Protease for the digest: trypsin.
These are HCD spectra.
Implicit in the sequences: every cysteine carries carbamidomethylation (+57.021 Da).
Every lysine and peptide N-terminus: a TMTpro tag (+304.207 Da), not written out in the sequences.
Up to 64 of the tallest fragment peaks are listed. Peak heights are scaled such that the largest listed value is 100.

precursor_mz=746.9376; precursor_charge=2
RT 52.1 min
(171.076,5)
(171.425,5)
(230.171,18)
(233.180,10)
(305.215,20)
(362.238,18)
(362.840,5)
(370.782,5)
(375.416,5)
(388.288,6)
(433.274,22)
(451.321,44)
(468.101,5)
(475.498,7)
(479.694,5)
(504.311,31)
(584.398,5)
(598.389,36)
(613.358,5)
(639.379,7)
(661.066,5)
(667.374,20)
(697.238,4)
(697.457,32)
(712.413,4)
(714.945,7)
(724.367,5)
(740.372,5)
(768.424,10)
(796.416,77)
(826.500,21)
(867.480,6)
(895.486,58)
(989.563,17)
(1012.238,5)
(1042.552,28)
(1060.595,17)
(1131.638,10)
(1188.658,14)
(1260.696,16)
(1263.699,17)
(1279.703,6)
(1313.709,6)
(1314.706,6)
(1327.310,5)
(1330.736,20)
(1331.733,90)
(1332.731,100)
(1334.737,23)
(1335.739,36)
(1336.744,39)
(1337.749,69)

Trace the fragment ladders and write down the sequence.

The precursor, m/z 746.9376 with charge state 2+, has neutral mass 1491.861 Da.

Take water plus a proton (19.018) as the start and read the y series from the C-terminus:
y1 451.321: +432.303 = K(+304.21)
y2 598.389: +147.068 = F
y3 697.457: +99.068 = V
y4 826.500: +129.043 = E
y5 989.563: +163.063 = Y
y6 1060.595: +71.032 = A
y7 1131.638: +71.043 = A
Gap between the last y ion and the whole peptide (MH+): 361.23 = G with the terminal +304.21

From a start of one proton (1.007), the b ions read from the N-terminal end:
b1 362.238: +361.231 = G with the terminal +304.21
b2 433.274: +71.036 = A
b3 504.311: +71.037 = A
b4 667.374: +163.063 = Y
b5 796.416: +129.042 = E
b6 895.486: +99.070 = V
b7 1042.552: +147.066 = F
Last b ion to MH+ minus water: 432.31 = K(+304.21)

So the match is GAAYEVFK, and its mass works out to 1491.858 Da.

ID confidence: 0.99
Peaks accounted for: cleaved tag at 305.215, b1+ at 362.238, b2+ at 433.274, y1+ at 451.321, b3+ at 504.311, y2+ at 598.389, a4+ at 639.379, b4+ at 667.374, y3+ at 697.457, a5+ at 768.424, b5+ at 796.416, y4+ at 826.500, b6+ at 895.486, y5+ at 989.563, b7+ at 1042.552, y6+ at 1060.595, y7+ at 1131.638